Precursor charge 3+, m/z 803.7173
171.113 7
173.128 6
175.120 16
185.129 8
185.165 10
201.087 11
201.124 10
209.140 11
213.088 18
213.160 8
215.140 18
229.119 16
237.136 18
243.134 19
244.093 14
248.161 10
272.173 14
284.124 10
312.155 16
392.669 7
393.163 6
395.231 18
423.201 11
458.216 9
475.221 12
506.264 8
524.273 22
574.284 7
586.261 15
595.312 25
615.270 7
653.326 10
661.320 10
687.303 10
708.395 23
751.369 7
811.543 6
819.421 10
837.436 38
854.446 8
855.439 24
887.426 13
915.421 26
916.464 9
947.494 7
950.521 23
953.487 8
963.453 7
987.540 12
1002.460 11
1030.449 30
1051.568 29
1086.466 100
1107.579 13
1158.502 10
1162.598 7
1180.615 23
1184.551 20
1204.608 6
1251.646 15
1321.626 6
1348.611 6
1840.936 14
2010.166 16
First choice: HVADYTDLDQAETLELAEFTK (confidence 99%)
Mods: none
Precursor error: -3.4 ppm
Matched intensity: 56%
Source protein: AP-4-A phosphorylase (SRIMR7_34150, A0ABY3ZAV0)
Neutral mass: 2408.130 Da
Assignments:
y7+ 837.44
b9+ 1030.45
y9+ 1051.57
b8+ 915.42
y5+ 595.31
y6+ 708.40
y8+ 950.52
y10+ 1180.62
y4+ 524.27
int(LE) 243.13
b2+ 237.14
int(TL) 215.14
y3+ 395.23
int(DL) 229.12
b5+ 586.26
y11+ 1251.65
int(DQ) 244.09
a8+ 887.43
a2+ 209.14
b4+ 423.20
int(AE) 201.09
a9+ 1002.46
b6+ 687.30
y7-H2O+ 819.42
y2+ 248.16
b10+ 1158.50
int(DL-CO) 201.12
b8++ 458.22
y4-H2O+ 506.26
int(LA) 185.13
b11++ 615.27
b7-H2O++ 392.67
int(VA) 171.11
y10-H2O+ 1162.60

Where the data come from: The sample under study is from Streptomyces rimosus subsp. rimosus. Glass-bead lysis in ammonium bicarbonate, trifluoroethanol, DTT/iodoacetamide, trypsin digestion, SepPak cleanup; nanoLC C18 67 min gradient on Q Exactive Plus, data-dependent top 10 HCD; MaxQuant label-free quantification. Conditions of this sample: material: cells. Digestion: trypsin. Fragment m/z values are singly charged equivalents where a charge could be assigned, and as recorded otherwise.